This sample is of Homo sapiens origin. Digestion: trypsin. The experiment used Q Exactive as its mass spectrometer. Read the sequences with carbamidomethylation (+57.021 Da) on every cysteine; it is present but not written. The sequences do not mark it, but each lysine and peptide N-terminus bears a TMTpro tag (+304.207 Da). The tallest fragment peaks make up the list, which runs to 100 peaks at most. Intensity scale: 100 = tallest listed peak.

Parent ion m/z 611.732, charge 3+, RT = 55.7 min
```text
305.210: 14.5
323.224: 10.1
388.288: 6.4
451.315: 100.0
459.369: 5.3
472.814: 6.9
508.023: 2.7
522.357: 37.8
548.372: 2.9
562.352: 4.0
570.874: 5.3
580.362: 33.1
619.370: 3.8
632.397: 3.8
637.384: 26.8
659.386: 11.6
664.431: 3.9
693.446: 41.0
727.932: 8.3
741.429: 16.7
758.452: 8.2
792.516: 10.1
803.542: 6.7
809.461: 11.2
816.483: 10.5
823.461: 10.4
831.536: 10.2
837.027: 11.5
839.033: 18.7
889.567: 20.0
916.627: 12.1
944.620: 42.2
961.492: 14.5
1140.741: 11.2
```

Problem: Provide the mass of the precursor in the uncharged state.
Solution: Applying (m/z − 1.00728) × 3 yields 1832.174 Da.

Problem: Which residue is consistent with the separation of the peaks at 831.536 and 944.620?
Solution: Gap: 113.084 | Match: leucine or isoleucine (L/I) | Residue mass: 113.084

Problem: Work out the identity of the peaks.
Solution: 451.315 = y(1) +K | 580.362 = y(2) +E | 693.446 = y(3) +I | 792.516 = y(4) +V | 889.567 = y(5) +P | 831.536 = b(5) | 944.620 = b(6) +L | 472.814 = b(6)^2 | 1140.741 = b(8) +PV | 570.874 = b(8)^2 | 562.352 = y(2)-H2O | 803.542 = a(5) | 916.627 = a(6)

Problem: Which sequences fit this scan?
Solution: RLGTVLPVIEK (confident)